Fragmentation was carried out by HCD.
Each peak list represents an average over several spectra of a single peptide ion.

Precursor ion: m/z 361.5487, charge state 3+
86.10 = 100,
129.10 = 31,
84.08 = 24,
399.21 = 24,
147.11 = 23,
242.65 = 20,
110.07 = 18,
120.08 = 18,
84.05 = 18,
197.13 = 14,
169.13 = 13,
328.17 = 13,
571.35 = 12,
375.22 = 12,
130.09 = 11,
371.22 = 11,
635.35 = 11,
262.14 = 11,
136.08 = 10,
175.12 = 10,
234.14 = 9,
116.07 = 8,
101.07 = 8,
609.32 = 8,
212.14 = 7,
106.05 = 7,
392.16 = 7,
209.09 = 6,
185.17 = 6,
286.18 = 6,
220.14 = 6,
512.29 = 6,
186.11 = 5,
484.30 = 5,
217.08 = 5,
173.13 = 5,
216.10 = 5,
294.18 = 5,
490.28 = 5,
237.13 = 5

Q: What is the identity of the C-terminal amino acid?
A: Lysine, K.

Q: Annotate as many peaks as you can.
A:
  147.11 y1 +K
  262.14 y2 +D
  375.22 y3 +L
  571.35 y5 +PV
  286.18 y5^2
  328.17 b3 +GRN
  399.21 b4 +A
  512.29 b5 +L
  129.10 y1-H2O
  130.09 y1-NH3
  371.22 a4
  484.30 a5
  169.13 int PV-CO
  197.13 int PV
  84.08 imm(K-NH3)
  86.10 imm(L/I)

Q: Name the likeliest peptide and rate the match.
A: {"GRNALPVLDK": "99%"}

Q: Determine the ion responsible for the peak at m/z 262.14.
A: m/z 262.14 = y2; the last 2 residues (DK), charge 1+.